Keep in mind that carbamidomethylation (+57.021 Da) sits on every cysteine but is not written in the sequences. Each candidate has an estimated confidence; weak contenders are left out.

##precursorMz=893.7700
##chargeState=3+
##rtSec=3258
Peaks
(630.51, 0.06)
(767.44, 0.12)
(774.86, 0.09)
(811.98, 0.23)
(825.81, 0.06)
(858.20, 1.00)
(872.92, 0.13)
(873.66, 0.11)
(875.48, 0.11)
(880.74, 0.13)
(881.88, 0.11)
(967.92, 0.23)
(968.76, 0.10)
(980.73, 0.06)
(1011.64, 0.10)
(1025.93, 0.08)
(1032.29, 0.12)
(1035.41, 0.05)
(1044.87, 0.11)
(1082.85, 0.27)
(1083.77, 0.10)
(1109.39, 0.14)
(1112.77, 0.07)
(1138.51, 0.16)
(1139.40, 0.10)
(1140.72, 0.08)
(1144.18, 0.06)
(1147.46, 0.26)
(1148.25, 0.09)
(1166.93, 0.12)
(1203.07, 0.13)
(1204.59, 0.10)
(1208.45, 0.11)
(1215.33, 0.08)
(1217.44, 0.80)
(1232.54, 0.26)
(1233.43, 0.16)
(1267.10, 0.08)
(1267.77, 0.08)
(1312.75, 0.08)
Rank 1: FVTDEEVDRLYGDEMLHLLQEK, probability 99%
Mods: none; Elemental formula: C118H183N29O40S; Precursor mass error: -0.6 ppm; Share of listed intensity explained: 44%; Source protein: 3-dehydroquinate synthase (aroB, P31102); Protein's organism: Bacillus subtilis; Observed mass: 2678.288 Da; Cleavage: one end was not made by the enzyme; Order not shown by the fragments: F1-V2, E6-D8, R9-L10, G12-D13, E21-K22
Peak labels: 630.51 (y5), 767.44 (y6), 880.74 (y7), 1011.64 (y8), 1140.72 (y9), 1312.75 (y11), 872.92 (y14(2+)), 1044.87 (y17(2+)), 1109.39 (y18(2+)), 1166.93 (y19(2+)), 1217.44 (y20(2+)), 811.98 (y20(3+)), 1204.59 (b10), 1025.93 (b17(2+)), 1138.51 (b19(2+)), 1203.07 (b20(2+)), 1035.41 (y17-H2O(2+)), 825.81 (b14-H2O(2+)), 1267.10 (b21(2+) or y21(2+))

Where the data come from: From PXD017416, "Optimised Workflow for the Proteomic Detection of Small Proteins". The specimen is from Bacillus subtilis subsp. subtilis str. 168. Experimental condition: strain: 168 trp+; material: cells (intracellular proteins); extract: Lys-C digest; method: LTQ Orbitrap Elite, CID. The spectra were recorded with CID fragmentation. Expect fragment mass errors of up to 0.5 m/z.